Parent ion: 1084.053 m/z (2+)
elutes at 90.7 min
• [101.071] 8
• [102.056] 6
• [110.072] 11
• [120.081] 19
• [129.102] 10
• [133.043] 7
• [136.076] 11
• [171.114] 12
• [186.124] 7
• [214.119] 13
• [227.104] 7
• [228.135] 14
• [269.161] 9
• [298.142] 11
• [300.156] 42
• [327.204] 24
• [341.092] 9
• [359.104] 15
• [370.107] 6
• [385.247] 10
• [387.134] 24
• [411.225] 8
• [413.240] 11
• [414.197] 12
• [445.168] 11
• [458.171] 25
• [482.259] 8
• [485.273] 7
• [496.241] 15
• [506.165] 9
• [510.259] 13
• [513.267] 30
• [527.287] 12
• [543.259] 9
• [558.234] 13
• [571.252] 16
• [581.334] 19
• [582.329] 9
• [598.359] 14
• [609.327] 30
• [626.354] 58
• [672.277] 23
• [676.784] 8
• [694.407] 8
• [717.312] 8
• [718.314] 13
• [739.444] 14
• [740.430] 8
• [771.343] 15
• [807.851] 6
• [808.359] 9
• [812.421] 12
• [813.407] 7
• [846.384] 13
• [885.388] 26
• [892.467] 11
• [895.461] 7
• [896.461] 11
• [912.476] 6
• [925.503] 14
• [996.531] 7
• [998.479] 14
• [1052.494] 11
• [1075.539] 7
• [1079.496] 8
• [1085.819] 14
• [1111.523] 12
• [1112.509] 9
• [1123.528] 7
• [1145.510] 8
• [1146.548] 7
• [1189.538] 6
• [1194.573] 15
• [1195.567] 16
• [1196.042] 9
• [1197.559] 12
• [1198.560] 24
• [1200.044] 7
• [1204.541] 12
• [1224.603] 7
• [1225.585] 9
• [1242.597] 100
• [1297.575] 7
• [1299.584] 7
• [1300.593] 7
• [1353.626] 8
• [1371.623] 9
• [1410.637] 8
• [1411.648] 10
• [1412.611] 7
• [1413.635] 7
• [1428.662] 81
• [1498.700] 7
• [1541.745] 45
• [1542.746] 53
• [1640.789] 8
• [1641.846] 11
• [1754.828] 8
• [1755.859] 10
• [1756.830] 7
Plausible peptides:
1. LGEINVIGEPFLNVNC[+57.0215]EHI - 0.99
Elemental formula: C96H151N25O30S; Matched intensity: 54%; Protein: DNA replication licensing factor MCM4 (MCM4, P33991)
Ion assignments: y2 (269.161); y4 (558.234); y5 (672.277); y6 (771.343); y7 (885.388); y8 (998.479); y10 (1242.597); y11 (1371.623); y12 (1428.662); y13 (1541.745); b2 (171.114); b3 (300.156); b4 (413.240); b5 (527.287); b6 (626.354); b7 (739.444); b9 (925.503); y10-17 (1225.585); y11-18 (1353.626); y12-18 (1410.637); y12-17 (1411.648); b5-17 (510.259); b6-17 (609.327); a4 (385.247); a6 (598.359); p-17^2 (1075.539); NV-28 internal (186.124); NV internal (214.119); EP internal (227.104); IN internal (228.135); INV internal (327.204); GEIN internal (414.197); Imm-E (102.056); Imm-H (110.072); Imm-F (120.081); Imm-C(cam) (133.043); y13+i (1542.746)

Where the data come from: The material is from Homo sapiens. Sample conditions: extract: whole proteome; method: triplex SILAC (light/medium/heavy), basic reversed-phase fractionation, Q Exactive; silac mix: light DMSO, medium lenalidomide 1 uM, heavy lenalidomide 10 uM; fraction: 12. Acquired with HCD fragmentation.